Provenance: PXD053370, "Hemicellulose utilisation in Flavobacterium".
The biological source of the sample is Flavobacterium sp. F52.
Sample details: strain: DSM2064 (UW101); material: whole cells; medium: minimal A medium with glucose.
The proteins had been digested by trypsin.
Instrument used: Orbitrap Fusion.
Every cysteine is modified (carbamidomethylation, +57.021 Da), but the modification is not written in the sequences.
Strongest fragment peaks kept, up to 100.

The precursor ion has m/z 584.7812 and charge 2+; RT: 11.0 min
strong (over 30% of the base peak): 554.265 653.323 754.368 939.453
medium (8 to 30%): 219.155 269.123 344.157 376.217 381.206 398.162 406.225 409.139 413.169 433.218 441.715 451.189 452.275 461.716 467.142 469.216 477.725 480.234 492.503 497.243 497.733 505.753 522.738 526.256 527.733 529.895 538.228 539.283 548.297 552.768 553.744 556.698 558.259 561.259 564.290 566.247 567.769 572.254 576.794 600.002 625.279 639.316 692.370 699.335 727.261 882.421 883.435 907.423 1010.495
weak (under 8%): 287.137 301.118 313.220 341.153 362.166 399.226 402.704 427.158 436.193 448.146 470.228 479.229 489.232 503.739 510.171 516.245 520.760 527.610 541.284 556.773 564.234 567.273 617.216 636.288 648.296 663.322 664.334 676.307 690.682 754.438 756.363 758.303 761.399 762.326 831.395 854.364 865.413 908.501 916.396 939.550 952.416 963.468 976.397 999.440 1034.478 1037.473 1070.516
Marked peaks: 376.217 -> y4+; 539.283 -> y5+ +Y; 653.323 -> y6+ +N; 754.368 -> y7+ +T; 882.421 -> y8+ +Q; 441.715 -> y8++; 939.453 -> y9+ +G; 470.228 -> y9++; 1010.495 -> y10+ +A; 505.753 -> y10++; 287.137 -> b4+; 516.245 -> b6+ +QT; 636.288 -> y6-NH3+; 865.413 -> y8-NH3+; 461.716 -> y9-NH3++; 497.243 -> y10-NH3++; 269.123 -> b4-H2O+; 398.162 -> b5-NH3+; 344.157 -> internal-QTN
Possible sequences:
  GTAGQTNYSAAK (confident, 99%)
Mods: none; Chemical formula: C48H77N15O19; Precursor error: -3.6 ppm; Cleavages seen: 7 of 11; Precursor neutral mass: 1167.548 Da; Order not fixed by the main ion series: G1-T2, S9-K12